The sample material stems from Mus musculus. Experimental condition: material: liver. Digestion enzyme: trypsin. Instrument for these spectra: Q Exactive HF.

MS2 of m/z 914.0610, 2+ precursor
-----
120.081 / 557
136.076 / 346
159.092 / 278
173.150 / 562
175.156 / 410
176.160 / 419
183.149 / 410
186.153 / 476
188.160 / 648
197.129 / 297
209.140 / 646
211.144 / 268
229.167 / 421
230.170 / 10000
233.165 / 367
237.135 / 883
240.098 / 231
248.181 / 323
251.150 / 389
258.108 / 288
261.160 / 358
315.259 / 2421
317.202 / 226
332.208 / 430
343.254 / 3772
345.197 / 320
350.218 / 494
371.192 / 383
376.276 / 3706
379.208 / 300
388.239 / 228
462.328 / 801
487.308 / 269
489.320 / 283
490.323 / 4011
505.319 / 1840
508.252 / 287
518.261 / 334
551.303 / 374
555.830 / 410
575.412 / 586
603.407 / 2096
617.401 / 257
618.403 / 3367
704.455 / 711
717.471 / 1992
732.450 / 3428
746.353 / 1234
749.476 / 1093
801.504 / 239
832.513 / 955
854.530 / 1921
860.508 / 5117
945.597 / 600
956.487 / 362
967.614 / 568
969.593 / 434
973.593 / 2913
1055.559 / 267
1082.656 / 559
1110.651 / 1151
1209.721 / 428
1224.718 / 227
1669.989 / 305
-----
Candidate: (+229.16)-LFLEQIHVLEK(+229.16)
Assignment confidence: 99%
Mods: a TMT 6/10/11-plex tag on the N-terminus and a TMT 6/10/11-plex tag on K11 | Formula: C81[13C]8H145N17[15N]2O21 | Error: +0.2 ppm | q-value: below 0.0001 | Stretches of unproven order: none
Peaks accounted for: 120.081 = immonium F | 209.140 = internal HV-CO | 230.170 = tag ion | 233.165 = internal FL-CO | 237.135 = internal HV | 240.098 = internal EQ-H2O | 251.150 = internal IH | 258.108 = internal EQ | 261.160 = internal FL | 315.259 = a1 | 343.254 = b1 | 350.218 = internal IHV | 371.192 = internal LEQ | 376.276 = y1 | 379.208 = internal QIH | 462.328 = a2 | 487.308 = y2-H2O | 490.323 = b2 | 505.319 = y2 | 508.252 = internal EQIH | 518.261 = internal FLEQ | 555.830 = b7(2+) | 575.412 = a3 | 603.407 = b3 | 618.403 = y3 | 704.455 = a4 | 717.471 = y4 | 732.450 = b4 | 832.513 = a5 | 854.530 = y5 | 860.508 = b5 | 945.597 = a6 | 967.614 = y6 | 973.593 = b6 | 1082.656 = a7 | 1110.651 = b7 | 1209.721 = b8 | 1224.718 = y8